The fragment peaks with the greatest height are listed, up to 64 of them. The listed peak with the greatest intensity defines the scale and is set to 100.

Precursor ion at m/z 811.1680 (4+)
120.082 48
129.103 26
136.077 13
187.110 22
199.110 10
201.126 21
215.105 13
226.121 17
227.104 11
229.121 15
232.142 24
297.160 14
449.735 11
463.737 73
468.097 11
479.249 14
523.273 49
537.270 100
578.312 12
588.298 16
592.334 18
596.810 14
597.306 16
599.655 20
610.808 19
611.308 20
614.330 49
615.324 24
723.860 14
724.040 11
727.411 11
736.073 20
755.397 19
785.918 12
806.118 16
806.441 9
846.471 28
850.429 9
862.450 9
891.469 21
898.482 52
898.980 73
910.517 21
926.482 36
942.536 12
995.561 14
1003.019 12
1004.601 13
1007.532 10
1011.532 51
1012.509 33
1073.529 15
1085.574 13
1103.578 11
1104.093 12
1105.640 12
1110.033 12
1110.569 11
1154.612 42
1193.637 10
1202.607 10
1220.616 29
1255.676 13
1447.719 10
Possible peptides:
- RANHLYGNFFPEPQAMLTPDSKLPGLDGR - 99%
Modified residues: none | Bond coverage: 14 of 28 | Order not shown by the fragments: R1-H4, G7-N8, P11-E12, P13-Q14, A15-L17, P19-D20, S21-K22, P24-D27, G28-R29
Labelled peaks: 120.082 = immonium F, 136.077 = immonium Y, 199.110 = int TP, 201.126 = int LD-CO, 226.121 = int PQ, 227.104 = int PE, 229.121 = int LD, 232.142 = y2, 297.160 = int PQA, 463.737 = b8^2+, 479.249 = b4, 537.270 = b9^2+, 592.334 = b5, 597.306 = y6-NH3, 610.808 = b10^2+, 611.308 = b10^2+ iso1, 614.330 = y6, 723.860 = b12^2+, 727.411 = y7, 755.397 = b6, 785.918 = y15^2+, 898.482 = y17^2+, 898.980 = y17^2+ iso1, 926.482 = b8, 942.536 = y9, 1003.019 = y19-NH3^2+, 1011.532 = y19^2+, 1073.529 = b9, 1154.612 = y11, 1202.607 = b10-H2O, 1220.616 = b10, 1255.676 = y12

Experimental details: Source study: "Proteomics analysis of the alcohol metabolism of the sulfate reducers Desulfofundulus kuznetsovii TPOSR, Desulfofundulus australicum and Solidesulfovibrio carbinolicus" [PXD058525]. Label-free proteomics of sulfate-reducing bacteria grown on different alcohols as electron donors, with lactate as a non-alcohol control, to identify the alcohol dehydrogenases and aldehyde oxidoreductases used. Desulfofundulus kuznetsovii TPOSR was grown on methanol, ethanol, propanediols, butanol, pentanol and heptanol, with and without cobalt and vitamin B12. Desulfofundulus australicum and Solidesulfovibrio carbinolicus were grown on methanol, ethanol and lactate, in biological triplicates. Protease for the digest: trypsin. Spectra were acquired by HCD fragmentation; the instrument was Orbitrap Exploris 480.